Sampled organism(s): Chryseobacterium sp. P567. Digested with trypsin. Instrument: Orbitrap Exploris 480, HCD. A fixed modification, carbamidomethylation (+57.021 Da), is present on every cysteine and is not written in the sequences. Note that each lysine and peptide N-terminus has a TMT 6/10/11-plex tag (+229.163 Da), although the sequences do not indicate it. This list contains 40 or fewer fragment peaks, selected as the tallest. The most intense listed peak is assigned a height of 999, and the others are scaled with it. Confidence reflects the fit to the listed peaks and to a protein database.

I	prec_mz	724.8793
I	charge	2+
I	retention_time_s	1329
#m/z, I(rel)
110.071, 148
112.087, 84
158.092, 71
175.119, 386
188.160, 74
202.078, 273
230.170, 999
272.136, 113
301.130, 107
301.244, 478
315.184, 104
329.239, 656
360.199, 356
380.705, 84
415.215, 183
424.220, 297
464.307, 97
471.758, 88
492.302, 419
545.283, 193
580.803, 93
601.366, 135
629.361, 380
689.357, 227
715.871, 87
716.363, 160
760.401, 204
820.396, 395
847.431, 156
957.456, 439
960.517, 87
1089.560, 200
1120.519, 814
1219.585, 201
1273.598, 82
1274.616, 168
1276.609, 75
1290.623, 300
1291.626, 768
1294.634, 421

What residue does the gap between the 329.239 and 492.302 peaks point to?
A residue mass of 163.063, that of tyrosine (Y), matches the observed gap of 163.063.

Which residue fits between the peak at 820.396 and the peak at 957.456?
Gap of 137.060 observed, consistent with residue mass 137.059 for histidine (H).

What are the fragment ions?
y(1): 175.119
y(3): 360.199
y(6): 689.357
y(7): 820.396
y(8): 957.456
y(9): 1120.519
b(1): 329.239
b(2): 492.302
b(3): 629.361
b(4): 760.401
b(5): 847.431
b(5) 2+: 424.220
b(6): 960.517
b(7): 1089.560
b(7) 2+: 545.283
b(8) 2+: 580.803
y(1)-NH3: 158.092
y(2)-NH3: 272.136
b(5)-H2O 2+: 415.215
b(6)-H2O 2+: 471.758
a(1): 301.244
a(2): 464.307
a(3): 601.366
p-H2O 2+: 715.871
p-NH3 2+: 716.363
internal YH: 301.130
imm(H): 110.071
imm(R-NH3): 112.087
whole tag: 230.170

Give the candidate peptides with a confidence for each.
VYHMSLEANR (0.99)

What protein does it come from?
DUF4254 domain-containing protein (EG352_17820, A0A1Z3W7R0, Chryseobacterium indologenes), residues 127 to 136 (not unique: other genes encoding it, 2).

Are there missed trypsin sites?
The peptide contains none.

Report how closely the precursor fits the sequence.
theoretical_mz=724.8795; error=-0.3 ppm.

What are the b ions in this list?
b1, b2, b3, b4, b5, b6, b7 and b8.